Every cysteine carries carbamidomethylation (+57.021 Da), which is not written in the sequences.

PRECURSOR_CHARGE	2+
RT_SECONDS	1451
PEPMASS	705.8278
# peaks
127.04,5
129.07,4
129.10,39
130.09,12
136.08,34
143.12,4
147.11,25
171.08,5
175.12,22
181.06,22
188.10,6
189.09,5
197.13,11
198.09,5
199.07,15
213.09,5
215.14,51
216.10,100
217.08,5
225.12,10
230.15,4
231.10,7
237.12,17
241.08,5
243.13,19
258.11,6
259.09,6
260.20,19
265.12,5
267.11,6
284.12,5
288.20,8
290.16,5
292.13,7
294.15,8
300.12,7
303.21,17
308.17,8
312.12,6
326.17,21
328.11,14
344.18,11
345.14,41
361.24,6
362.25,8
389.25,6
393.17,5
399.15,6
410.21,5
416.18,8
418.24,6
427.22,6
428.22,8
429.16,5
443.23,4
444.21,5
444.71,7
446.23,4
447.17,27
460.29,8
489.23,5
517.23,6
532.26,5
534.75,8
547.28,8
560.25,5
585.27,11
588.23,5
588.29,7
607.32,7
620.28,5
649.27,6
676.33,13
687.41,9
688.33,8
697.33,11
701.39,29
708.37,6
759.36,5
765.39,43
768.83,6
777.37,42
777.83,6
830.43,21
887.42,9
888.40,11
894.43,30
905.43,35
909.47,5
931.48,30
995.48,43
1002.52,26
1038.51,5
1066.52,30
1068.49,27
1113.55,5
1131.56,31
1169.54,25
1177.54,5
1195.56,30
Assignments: y1 +R (175.12), y2 +L (288.20), y3 +T (389.25), y4 +A (460.29), y5 +M[Oxidation] (607.32), y6 +T (708.37), y7 +G (765.39), y8 +E (894.43), y9 +T (995.48), y10 +A (1066.52), y11 +E (1195.56), b2 +SQ (216.10), b3 +E (345.14), b4 +A (416.18), b5 +T (517.23), y7-CH4SO (701.39), y8-CH4SO (830.43), y9-CH4SO (931.48), y10-CH4SO (1002.52), y11-CH4SO (1131.56), y11-H2O (1177.54), b2-H2O (198.09), b2-NH3 (199.07), b3-NH3 (328.11), b4-NH3 (399.15), a2 (188.10), a5 (489.23)
Shortlist:
#1 SQEATEGTM[Oxidation]ATLR	0.99
Chemical formula: C55H95N17O24S
Precursor error: -3.3 ppm
Intensity explained: 42%
Order not fixed by the main ion series: S1-Q2
Probably mixed in: ELTYQTEEDRK [z=2] - y1 (147.11), b2 (243.13), y2 (303.21), b3 (344.18), y3 (418.24), y4 (547.28), y5 (676.33), y6 (777.37), y7 (905.43), y8 (1068.49), y9 (1169.54)

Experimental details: Sample species: Mus musculus. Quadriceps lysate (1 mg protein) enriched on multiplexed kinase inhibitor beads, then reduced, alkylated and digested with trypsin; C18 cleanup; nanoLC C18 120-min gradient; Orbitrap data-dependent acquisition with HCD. Recorded for this sample: strain: C57BL/6J; material: quadriceps muscle; extract: multiplexed kinase inhibitor bead enrichment. The protease used was trypsin. Mass spectrometer: Q Exactive HF. Fragmentation method: HCD.